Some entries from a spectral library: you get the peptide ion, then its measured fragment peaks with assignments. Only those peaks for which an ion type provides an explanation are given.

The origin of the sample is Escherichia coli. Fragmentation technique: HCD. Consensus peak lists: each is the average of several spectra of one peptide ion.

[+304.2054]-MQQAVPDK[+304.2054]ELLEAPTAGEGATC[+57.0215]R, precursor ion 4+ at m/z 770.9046
moz 101.072, ab 68, assignment Imm-Q
moz 102.056, ab 28, assignment Imm-E
moz 104.054, ab 26, assignment Imm-M
moz 175.121, ab 100, assignment y1
moz 305.212, ab 96, assignment whole tag
moz 436.256, ab 69, assignment b1
moz 692.375, ab 53, assignment b3
moz 750.324, ab 57, assignment y7
moz 763.410, ab 91, assignment b4
moz 818.453, ab 30, assignment b9++
moz 821.360, ab 35, assignment y8
moz 862.485, ab 58, assignment b5
moz 866.500, ab 26, assignment b10-NH3++
moz 874.996, ab 25, assignment b10++
moz 922.412, ab 25, assignment y9
moz 1019.461, ab 60, assignment y10
Conf.: confident, 99%

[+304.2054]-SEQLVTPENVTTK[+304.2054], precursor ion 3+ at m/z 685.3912
moz 101.072, ab 31, assignment Imm-Q
moz 305.212, ab 70, assignment whole tag
moz 392.244, ab 14, assignment b1
moz 451.319, ab 98, assignment y1
moz 521.290, ab 28, assignment b2
moz 552.368, ab 36, assignment y2
moz 649.348, ab 100, assignment b3
moz 653.418, ab 71, assignment y3
moz 734.443, ab 16, assignment a4
moz 762.434, ab 73, assignment b4
moz 861.504, ab 50, assignment b5
moz 944.543, ab 23, assignment b6-H2O
moz 962.549, ab 27, assignment b6
moz 1092.625, ab 17, assignment y7
Conf.: confident, 99%

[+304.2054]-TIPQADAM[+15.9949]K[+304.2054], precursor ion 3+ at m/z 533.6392
moz 101.072, ab 11, assignment Imm-Q
moz 297.156, ab 10, assignment internal PQA
moz 305.210, ab 30, assignment whole tag
moz 406.258, ab 68, assignment b1
moz 412.184, ab 25, assignment internal PQAD
moz 451.316, ab 68, assignment y1
moz 491.347, ab 16, assignment a2
moz 501.333, ab 30, assignment b2-H2O
moz 519.343, ab 100, assignment b2
moz 540.786, ab 10, assignment y7++
moz 598.351, ab 12, assignment y2
moz 605.394, ab 11, assignment y3-CH4SO
moz 669.389, ab 12, assignment y3
moz 720.419, ab 11, assignment y4-CH4SO
moz 744.456, ab 10, assignment b4
moz 784.412, ab 8, assignment y4
moz 791.452, ab 10, assignment y5-CH4SO
moz 855.454, ab 9, assignment y5
Conf.: confident, 99%

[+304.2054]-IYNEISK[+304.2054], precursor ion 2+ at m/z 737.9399
moz 136.076, ab 12, assignment Imm-Y
moz 305.210, ab 48, assignment whole tag
moz 390.299, ab 21, assignment a1
moz 407.157, ab 8, assignment internal YNE
moz 418.294, ab 100, assignment b1
moz 451.316, ab 28, assignment y1
moz 538.348, ab 34, assignment y2
moz 553.363, ab 7, assignment a2
moz 581.358, ab 20, assignment b2
moz 651.433, ab 15, assignment y3
moz 695.402, ab 19, assignment b3
moz 729.430, ab 5, assignment prec-NH3++
moz 780.473, ab 8, assignment y4
moz 796.449, ab 8, assignment a4
moz 824.445, ab 34, assignment b4
moz 894.520, ab 14, assignment y5
moz 937.529, ab 15, assignment b5
moz 1024.558, ab 6, assignment b6
moz 1057.583, ab 32, assignment y6
Conf.: confident, 99%

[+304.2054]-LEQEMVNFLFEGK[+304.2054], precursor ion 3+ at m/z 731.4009
moz 101.072, ab 12, assignment Imm-Q
moz 102.056, ab 22, assignment Imm-E
moz 104.054, ab 59, assignment Imm-M
moz 214.120, ab 16, assignment internal VN
moz 234.125, ab 20, assignment internal NF-CO
moz 249.124, ab 12, assignment internal FE-CO
moz 262.121, ab 15, assignment internal NF
moz 277.121, ab 13, assignment internal FE
moz 305.210, ab 22, assignment whole tag
moz 418.295, ab 43, assignment b1
moz 451.318, ab 44, assignment y1
moz 508.340, ab 100, assignment y2
moz 547.340, ab 30, assignment b2
moz 619.372, ab 12, assignment y3-H2O
moz 637.383, ab 41, assignment y3
moz 675.401, ab 25, assignment b3
moz 784.452, ab 70, assignment y4
moz 804.442, ab 88, assignment b4
moz 897.539, ab 17, assignment y5
moz 935.482, ab 71, assignment b5
moz 1034.556, ab 32, assignment b6
moz 1148.596, ab 54, assignment b7
moz 1295.674, ab 15, assignment b8
Conf.: confident, 99%

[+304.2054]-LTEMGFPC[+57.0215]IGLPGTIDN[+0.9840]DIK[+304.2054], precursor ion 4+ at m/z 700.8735
moz 102.056, ab 6, assignment Imm-E
moz 104.054, ab 24, assignment Imm-M
moz 127.088, ab 6, assignment internal PG-CO
moz 155.083, ab 23, assignment internal PG
moz 230.097, ab 30, assignment internal PC[+57.0215]-CO
moz 231.063, ab 13, assignment internal DN[+0.9840]
moz 238.120, ab 31, assignment internal PGT-H2O
moz 256.131, ab 27, assignment internal PGT
moz 258.092, ab 47, assignment internal PC[+57.0215]
moz 305.212, ab 17, assignment whole tag
moz 331.145, ab 9, assignment internal C[+57.0215]IG
moz 346.091, ab 16, assignment internal DN[+0.9840]D
moz 371.178, ab 15, assignment internal PC[+57.0215]I
moz 418.297, ab 35, assignment b1
moz 428.199, ab 30, assignment internal PC[+57.0215]IG
moz 451.319, ab 100, assignment y1
moz 484.244, ab 18, assignment internal PGTID
moz 501.334, ab 8, assignment b2-H2O
moz 519.345, ab 11, assignment b2
moz 541.284, ab 19, assignment internal PC[+57.0215]IGL
moz 564.403, ab 43, assignment y2
moz 639.351, ab 12, assignment y9++
moz 648.389, ab 42, assignment b3
moz 679.431, ab 19, assignment y3
moz 779.428, ab 19, assignment b4
moz 794.459, ab 24, assignment y4
moz 836.452, ab 71, assignment b5
moz 909.487, ab 30, assignment y5
moz 955.526, ab 23, assignment a6
moz 983.521, ab 59, assignment b6
moz 1240.610, ab 8, assignment b8
moz 1277.698, ab 8, assignment y9
moz 1410.714, ab 7, assignment b10
Conf.: confident, 99%